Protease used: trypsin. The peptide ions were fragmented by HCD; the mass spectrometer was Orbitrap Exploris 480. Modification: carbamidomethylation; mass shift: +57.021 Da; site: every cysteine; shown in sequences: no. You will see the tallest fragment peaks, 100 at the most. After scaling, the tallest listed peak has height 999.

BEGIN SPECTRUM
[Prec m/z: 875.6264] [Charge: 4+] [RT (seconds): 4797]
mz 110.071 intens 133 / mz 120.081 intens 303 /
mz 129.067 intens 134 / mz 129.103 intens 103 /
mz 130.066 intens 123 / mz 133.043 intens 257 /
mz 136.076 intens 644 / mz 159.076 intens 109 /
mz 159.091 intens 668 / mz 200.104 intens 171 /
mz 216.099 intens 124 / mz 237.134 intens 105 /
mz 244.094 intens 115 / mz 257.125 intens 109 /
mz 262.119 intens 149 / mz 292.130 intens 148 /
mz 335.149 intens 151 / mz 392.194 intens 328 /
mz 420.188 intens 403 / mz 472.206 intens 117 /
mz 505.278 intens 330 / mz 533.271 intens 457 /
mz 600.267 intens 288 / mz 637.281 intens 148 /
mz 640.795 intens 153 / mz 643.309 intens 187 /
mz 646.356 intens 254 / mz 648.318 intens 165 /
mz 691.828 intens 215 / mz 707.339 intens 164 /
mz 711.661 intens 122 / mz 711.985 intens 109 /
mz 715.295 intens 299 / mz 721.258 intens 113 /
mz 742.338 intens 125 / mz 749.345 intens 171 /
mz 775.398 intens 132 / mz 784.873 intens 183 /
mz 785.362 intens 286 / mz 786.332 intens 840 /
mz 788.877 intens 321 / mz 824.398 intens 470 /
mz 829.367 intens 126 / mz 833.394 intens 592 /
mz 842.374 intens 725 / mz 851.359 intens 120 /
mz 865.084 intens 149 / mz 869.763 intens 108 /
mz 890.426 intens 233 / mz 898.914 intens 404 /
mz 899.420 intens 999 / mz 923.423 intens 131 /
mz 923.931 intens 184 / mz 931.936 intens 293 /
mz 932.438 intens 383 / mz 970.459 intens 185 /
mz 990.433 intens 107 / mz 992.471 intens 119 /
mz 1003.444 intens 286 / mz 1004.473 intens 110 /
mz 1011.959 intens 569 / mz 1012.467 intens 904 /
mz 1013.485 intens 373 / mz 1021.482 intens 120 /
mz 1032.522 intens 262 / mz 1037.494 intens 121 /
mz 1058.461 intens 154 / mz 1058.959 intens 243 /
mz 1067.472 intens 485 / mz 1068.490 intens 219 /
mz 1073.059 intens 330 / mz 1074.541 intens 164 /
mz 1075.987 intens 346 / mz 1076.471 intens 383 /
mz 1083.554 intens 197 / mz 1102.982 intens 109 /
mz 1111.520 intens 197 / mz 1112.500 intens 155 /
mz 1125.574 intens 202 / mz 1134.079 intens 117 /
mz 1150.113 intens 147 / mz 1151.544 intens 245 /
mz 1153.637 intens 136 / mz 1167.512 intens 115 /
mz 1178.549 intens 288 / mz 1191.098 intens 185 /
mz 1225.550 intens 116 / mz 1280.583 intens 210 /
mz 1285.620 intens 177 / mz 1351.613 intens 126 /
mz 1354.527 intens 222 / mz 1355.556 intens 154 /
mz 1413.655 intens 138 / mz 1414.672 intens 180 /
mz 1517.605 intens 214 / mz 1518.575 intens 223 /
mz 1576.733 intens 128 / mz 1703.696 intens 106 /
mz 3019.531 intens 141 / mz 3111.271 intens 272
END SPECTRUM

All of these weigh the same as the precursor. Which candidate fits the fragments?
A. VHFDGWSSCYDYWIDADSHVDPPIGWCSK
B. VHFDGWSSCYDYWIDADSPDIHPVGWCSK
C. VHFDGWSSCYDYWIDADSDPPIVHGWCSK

VHFDGWSSCYDYWIDADSPDIHPVGWCSK, option B. Counting the matched b and y ions gives 12 for A, 15 for B and 13 for C.

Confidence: very strong
Explained peaks:
110.071	imm. H
120.081	imm. F
129.103	y1-H2O
133.043	imm. C(cam)
136.076	imm. Y
159.091	imm. W
237.134	b2
533.271	y9-H2O++
600.267	internal PVGWC
637.281	y5
648.318	y11++
691.828	y12++
742.338	b6
749.345	y13++
784.873	y14++
829.367	b7
833.394	y7
842.374	y15++
890.426	y16-NH3++
898.914	y16++
970.459	y8
1083.554	y9
1354.527	b11
1517.605	b12
1703.696	b13